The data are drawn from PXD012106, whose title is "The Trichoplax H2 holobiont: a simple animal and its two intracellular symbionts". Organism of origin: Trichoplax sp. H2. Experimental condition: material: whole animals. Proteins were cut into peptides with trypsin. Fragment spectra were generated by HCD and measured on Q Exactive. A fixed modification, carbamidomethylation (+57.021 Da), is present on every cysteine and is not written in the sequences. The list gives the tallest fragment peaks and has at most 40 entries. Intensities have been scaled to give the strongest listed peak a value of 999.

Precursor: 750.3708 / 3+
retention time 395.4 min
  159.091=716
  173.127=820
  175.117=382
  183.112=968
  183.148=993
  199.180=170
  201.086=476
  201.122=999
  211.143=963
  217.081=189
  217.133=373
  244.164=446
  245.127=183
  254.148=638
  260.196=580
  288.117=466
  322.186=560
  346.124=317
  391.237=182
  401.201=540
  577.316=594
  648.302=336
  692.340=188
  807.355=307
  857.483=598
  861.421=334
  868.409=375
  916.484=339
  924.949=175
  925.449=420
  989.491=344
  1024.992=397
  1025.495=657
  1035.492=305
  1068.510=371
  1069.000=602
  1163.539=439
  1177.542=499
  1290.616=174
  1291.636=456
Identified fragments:
260.20	y2 +LK
391.24	y3 +M
577.32	y4 +W
692.34	y5 +D
807.36	y6 +D
1035.49	y8 +EV
1163.54	y9 +Q
1291.64	y10 +K
868.41	y14(2+)
924.95	y15(2+) +I
989.49	y16(2+) +E
1024.99	y17(2+) +A
1068.51	y18(2+) +S
201.12	b2 +LS
401.20	b4 +AE
183.11	b2-18
254.15	b3-18
173.13	a2
244.16	a3
201.09	int(AE)
217.08	int(SE)
288.12	int(SAE)
346.12	int(SEE)
159.09	imm W
1025.50	y17(2+)+i
ID: LSAEISEEVKQEVDDWMLK
Confidence: 99%
Alternatives: n/a
Modifications: none
Share of listed intensity explained: 63%
Protein match: methenyltetrahydrofolate cyclohydrolase (TRIADDRAFT_50697, B3S4R1)
Location: 23-41
Order taken from the database: S6-V9, E12-V13, L18-K19